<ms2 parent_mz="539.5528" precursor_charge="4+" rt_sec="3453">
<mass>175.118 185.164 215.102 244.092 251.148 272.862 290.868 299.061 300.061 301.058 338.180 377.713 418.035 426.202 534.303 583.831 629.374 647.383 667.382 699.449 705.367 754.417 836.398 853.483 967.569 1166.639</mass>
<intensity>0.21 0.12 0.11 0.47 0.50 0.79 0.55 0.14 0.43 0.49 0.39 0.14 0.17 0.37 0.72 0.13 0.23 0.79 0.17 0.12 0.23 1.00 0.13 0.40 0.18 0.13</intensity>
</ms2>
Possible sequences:
1. IHSPVLVDQAELVSHELIR (99%)
Theoretical neutral mass: 2154.1797 Da; Protein: Serine/threonine-protein kinase TOR2 (TOR2, P32600); Location: 1940-1958; Protein's organism: Saccharomyces cerevisiae
Annotation: y1+ 175.118; internal VD 215.102; internal DQ 244.092; b2+ 251.148; b3+ 338.180; y6++ 377.713; b5+ 534.303; y10++ 583.831; b6-H2O+ 629.374; b6+ 647.383; y5+ 667.382; y12++ 705.367; y6+ 754.417; y7+ 853.483; y10+ 1166.639

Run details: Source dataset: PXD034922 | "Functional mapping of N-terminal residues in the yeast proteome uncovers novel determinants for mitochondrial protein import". The sample was sourced from Saccharomyces cerevisiae. Sample details: strain: BY4741; material: cells; genotype: NAT3-protein A tagged; treatment: bait Nat3p (NatB); extract: IgG affinity purification of translating ribosomes (sel-TRAP). Enzyme: trypsin. Fragmentation by HCD; spectra measured on Q Exactive.